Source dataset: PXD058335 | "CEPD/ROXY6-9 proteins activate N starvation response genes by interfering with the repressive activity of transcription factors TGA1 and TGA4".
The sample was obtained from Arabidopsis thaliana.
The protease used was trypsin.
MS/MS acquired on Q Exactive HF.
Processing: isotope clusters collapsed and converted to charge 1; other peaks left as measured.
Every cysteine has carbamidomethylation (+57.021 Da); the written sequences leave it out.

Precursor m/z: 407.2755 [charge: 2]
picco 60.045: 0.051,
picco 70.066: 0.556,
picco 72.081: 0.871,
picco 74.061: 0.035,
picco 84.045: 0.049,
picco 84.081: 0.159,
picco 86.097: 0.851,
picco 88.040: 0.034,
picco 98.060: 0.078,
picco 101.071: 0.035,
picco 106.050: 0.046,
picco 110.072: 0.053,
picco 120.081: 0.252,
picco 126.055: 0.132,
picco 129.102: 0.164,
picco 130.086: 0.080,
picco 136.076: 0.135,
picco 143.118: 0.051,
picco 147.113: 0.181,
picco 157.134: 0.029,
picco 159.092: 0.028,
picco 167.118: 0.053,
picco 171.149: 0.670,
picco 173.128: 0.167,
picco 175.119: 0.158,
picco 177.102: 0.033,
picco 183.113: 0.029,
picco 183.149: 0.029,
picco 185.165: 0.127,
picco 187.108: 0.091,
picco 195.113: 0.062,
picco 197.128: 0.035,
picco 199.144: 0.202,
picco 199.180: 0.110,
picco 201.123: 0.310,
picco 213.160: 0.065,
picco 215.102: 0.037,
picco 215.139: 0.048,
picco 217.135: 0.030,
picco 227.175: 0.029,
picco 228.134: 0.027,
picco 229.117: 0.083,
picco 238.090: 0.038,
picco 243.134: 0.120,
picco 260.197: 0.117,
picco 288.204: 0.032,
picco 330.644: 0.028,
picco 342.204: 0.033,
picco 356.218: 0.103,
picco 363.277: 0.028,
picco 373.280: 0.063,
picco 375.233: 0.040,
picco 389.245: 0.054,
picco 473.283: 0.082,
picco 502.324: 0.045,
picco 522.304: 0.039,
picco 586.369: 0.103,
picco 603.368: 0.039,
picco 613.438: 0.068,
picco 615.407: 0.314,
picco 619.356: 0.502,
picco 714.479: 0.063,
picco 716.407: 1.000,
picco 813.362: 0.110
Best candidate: VVLEILK (prob. 0.50); alternatively VVLELLK (prob. 0.50)
What each peak is (first sequence):
- immonium V, 72.081
- immonium E-H2O, 84.045
- immonium K-NH3, 84.081
- immonium L/I, 86.097
- y1-H2O, 129.102
- y1-NH3, 130.086
- y1, 147.113
- a2, 171.149
- b2, 199.144
- y2, 260.197
- int(VLE), 342.204
- int(LEI), 356.218
- y3, 373.280
- y4, 502.324
- y5, 615.407
- y6, 714.479